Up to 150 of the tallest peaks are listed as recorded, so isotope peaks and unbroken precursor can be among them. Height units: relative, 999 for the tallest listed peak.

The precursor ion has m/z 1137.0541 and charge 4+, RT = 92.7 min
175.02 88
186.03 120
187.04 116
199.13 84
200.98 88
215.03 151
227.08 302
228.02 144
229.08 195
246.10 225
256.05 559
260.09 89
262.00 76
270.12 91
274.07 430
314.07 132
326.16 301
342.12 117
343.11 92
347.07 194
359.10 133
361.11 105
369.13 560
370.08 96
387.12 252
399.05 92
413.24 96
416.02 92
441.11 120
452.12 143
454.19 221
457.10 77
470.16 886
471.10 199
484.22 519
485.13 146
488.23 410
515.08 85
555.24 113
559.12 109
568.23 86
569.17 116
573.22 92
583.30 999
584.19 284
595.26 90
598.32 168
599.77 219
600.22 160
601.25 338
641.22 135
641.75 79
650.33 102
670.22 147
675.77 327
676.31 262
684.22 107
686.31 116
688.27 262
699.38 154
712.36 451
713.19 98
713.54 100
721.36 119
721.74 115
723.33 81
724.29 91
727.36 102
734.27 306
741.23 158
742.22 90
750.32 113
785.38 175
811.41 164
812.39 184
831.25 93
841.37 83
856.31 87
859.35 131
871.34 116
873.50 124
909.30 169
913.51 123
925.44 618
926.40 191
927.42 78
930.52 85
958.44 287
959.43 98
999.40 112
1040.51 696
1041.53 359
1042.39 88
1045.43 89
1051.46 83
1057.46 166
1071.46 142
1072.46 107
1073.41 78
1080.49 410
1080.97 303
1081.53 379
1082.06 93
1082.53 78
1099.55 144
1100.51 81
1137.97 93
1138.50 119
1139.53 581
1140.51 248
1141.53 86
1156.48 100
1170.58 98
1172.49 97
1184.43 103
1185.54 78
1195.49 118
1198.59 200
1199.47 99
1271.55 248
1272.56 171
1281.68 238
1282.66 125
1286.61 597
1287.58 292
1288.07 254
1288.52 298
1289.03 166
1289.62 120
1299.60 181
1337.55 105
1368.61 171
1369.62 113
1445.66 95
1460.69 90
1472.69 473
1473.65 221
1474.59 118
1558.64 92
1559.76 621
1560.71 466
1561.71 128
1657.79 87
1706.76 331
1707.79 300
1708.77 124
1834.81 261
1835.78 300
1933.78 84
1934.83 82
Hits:
1) (cam)-DTLTISGKPEVTC(cam)VVVDVGQDDPEVQFSWFVDNVEVHTAR (0.40)
2) D(cam)TLTISGKPEVTC(cam)VVVDVGQDDPEVQFSWFVDNVEVHTAR (0.30)
The fragments leave the site open.
Assignments for the first candidate: 583.30 y_5 | 470.16 b_4-H2O | 1040.51 y_9 | 1559.76 y_13 | 925.44 y_8 | 1286.61 y_11 | 1139.53 y_10 | 369.13 b_3-H2O | 256.05 b_2-H2O | 484.22 y_4 | 1472.69 y_12 | 1560.71 y_13 13C | 712.36 y_6 | 274.07 b_2 | 1080.49 y_18^2 | 488.23 b_4 | 1041.53 y_9 13C | 601.25 b_5 | 1706.76 y_14 | 1835.78 y_15 13C | 1707.79 y_14 13C | 1288.52 y_22^2 | 1287.58 y_11 13C | 584.19 y_5 13C | 688.27 b_6 | 1834.81 y_15 | 387.12 b_3 | 1140.51 y_10 13C | 246.10 y_2 | 1473.65 y_12 13C | 599.77 b_11^2 | 1198.59 b_11 | 471.10 b_4-H2O 13C | 229.08 y_2-NH3 | 347.07 y_3 | 926.40 y_8 13C | 1299.60 b_12 | 811.41 y_7 | 485.13 y_4 13C | 1099.55 b_10 | 873.50 b_8 | 1195.49 y_20^2 | 1337.55 y_23^2 | 650.33 b_12^2 | 727.36 b_7-H2O | 1199.47 b_11 13C | 713.19 y_6 13C | 1170.58 a_11 | 370.08 b_3-H2O 13C | 175.02 y_1 | 1657.79 b_15 | 1933.78 y_16 | 1934.83 y_16 13C | 1100.51 b_10 13C

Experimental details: Digestion of the proteins employed trypsin. Fragmentation = HCD. Fragment m/z values are accurate only to about 0.5.